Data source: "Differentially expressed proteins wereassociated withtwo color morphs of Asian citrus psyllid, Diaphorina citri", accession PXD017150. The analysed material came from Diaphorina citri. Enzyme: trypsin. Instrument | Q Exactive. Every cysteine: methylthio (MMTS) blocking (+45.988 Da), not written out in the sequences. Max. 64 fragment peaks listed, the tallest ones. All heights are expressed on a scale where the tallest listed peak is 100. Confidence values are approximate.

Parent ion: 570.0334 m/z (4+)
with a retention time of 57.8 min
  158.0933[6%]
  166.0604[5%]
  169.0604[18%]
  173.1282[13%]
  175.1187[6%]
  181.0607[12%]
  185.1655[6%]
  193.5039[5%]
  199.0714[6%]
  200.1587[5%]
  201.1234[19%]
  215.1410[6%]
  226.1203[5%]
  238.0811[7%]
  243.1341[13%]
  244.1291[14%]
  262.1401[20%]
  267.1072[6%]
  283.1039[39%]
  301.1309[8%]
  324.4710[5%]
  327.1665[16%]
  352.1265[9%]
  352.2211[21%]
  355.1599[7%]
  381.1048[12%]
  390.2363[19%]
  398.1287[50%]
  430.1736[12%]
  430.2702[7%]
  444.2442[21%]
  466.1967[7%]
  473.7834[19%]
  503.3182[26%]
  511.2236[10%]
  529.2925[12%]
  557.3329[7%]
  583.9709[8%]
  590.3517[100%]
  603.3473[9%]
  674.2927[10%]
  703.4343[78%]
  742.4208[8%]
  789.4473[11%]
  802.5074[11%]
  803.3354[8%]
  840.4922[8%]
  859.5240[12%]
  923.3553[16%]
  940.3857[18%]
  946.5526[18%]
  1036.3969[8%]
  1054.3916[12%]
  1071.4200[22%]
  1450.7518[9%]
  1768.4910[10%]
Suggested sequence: EGNDLYHEMIESGVISLKDK
Certainty: 90%
Formula: C98H157N25O35S
Calculated mass: 2276.0995 Da
Precursor mass error: +2.2 ppm
Backbone bonds with an ion: 8 of 19
Observed mass: 2276.104 Da
Order taken from the database: E1-E11, D19-K20
Peak identities:
| m/z | ion |
|---|---|
| 169.06 | b2-H2O |
| 173.13 | internal IS-CO |
| 201.12 | internal IS |
| 215.14 | internal IE-CO |
| 243.13 | internal IE |
| 244.13 | y2-H2O |
| 262.14 | y2 |
| 267.11 | internal HE |
| 283.10 | b3-H2O |
| 301.13 | internal YH |
| 352.22 | y6(2+) |
| 390.24 | y3 |
| 398.13 | b4-H2O |
| 430.17 | internal YHE |
| 430.27 | y8(2+) |
| 444.24 | internal SLKD |
| 473.78 | y9(2+) |
| 503.32 | y4 |
| 511.22 | b5-H2O |
| 529.29 | y10-H2O(2+) |
| 590.35 | y5 |
| 703.43 | y6 |
| 802.51 | y7 |
| 859.52 | y8 |
| 940.39 | b8-H2O |
| 946.55 | y9 |
| 1071.42 | b9-H2O |